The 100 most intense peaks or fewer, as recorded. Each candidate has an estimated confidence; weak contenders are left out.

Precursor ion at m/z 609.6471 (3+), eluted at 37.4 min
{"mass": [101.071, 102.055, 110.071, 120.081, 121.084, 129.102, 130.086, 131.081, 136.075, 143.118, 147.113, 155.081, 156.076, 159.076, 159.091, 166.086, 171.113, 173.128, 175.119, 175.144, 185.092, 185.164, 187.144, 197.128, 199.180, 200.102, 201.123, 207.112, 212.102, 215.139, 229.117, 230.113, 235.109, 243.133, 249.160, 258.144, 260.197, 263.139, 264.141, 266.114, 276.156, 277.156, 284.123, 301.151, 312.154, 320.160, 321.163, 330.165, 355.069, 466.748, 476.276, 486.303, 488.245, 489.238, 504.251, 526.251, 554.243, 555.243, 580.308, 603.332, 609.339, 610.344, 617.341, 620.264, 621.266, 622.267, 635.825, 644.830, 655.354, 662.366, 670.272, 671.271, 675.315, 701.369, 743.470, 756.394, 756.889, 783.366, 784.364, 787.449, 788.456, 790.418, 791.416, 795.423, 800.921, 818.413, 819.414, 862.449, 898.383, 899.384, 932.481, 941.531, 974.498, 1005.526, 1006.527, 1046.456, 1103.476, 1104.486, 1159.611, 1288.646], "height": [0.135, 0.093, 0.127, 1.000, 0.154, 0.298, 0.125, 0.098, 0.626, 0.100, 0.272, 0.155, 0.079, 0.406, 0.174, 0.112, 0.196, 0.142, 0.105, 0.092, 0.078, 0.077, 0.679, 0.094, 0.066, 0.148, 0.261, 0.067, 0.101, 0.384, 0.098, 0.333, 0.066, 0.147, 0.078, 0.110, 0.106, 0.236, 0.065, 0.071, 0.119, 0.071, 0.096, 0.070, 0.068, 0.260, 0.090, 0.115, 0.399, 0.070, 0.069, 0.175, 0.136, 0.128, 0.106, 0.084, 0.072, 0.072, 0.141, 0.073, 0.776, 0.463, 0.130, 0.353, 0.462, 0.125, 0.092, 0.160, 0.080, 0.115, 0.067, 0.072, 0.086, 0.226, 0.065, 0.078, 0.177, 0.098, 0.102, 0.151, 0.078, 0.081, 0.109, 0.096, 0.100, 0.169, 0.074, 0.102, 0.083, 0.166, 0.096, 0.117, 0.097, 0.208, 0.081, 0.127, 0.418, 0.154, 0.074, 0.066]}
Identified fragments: 147.113 y1, 260.197 y2, 476.276 y4, 662.366 y6, 791.416 y7, 862.449 y8, 655.354 b7, 818.413 b8, 784.364 b15++, 129.102 y1-H2O, 130.086 y1-NH3, 580.308 b6-H2O, 790.418 a8, 102.055 immonium E, 120.081 immonium F, 136.075 immonium Y, 121.084 immonium F isotope, 819.414 b8 isotope
Sequence: STRPVGGYFAESVTDLK (near certain, 99%)
PTMs: none | Chemical formula: C81H127N21O27 | Precursor mass error: -0.9 ppm | Neutral mass: 1825.919 Da

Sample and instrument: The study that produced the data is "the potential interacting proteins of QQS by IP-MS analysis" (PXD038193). The biological source of the sample is Arabidopsis thaliana. Recorded for this sample: material: anthers; time: flower stage 12-15; genotype: QQS overexpression (35S:QQS-GFP); extract: anti-GFP immunoprecipitation. Protease: trypsin. Acquisition: HCD on LTQ.